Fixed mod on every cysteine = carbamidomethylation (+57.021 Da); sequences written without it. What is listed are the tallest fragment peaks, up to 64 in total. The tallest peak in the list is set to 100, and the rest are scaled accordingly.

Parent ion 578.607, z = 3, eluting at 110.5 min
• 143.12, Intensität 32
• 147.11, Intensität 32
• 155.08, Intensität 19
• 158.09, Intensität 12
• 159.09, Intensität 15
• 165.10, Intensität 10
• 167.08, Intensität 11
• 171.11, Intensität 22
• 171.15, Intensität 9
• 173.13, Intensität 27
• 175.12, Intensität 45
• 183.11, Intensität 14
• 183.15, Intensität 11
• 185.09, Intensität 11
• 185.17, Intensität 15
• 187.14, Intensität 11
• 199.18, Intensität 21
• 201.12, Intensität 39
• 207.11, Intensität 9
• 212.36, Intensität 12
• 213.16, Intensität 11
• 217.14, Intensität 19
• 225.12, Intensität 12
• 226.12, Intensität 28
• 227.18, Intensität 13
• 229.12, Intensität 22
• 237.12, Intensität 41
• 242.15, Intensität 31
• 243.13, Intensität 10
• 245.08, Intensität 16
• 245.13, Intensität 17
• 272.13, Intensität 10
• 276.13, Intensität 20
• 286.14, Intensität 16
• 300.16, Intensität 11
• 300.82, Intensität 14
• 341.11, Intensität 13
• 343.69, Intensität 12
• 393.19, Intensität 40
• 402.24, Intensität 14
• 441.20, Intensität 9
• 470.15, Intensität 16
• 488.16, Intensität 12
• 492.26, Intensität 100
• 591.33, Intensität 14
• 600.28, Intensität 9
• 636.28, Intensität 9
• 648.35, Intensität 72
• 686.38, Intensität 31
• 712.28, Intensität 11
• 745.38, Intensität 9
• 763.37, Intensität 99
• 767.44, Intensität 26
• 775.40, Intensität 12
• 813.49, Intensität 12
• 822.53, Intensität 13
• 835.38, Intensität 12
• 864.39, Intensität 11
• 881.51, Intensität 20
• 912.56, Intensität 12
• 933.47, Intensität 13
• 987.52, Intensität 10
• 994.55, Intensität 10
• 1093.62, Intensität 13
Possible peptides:
#1 ENDEIEAGIDGVVSMR (99%)
PTMs: none
Bonds covered: 7 of 15
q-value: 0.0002
Source protein: Oxaloacetate tautomerase FAHD1, mitochondrial (Fahd1, Q6AYQ8)
Location: 198-213
Protein's organism: Rattus norvegicus
Neutral mass: 1732.799 Da
Residues the ladder does not order: E1-E4, I5-I9, S14-M15
Ion assignments:
ion	m/z
y1-NH3	158.09
y1	175.12
int(AGI)	242.15
int(DGV)	272.13
int(GID)	286.14
b3-H2O	341.11
y3	393.19
b4-H2O	470.15
b4	488.16
y4	492.26
y5	591.33
y6	648.35
b6-H2O	712.28
y7	763.37

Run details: Sample source (organism): Rattus norvegicus. Recorded for this sample: strain: Sprague-Dawley; material: liver; treatment: disulfiram; dose: 100 mg/kg body weight; medium: standard diet; time: 12 weeks. Proteolysis was carried out with trypsin. Mass spectrometer: Q Exactive. Fragmentation method: HCD.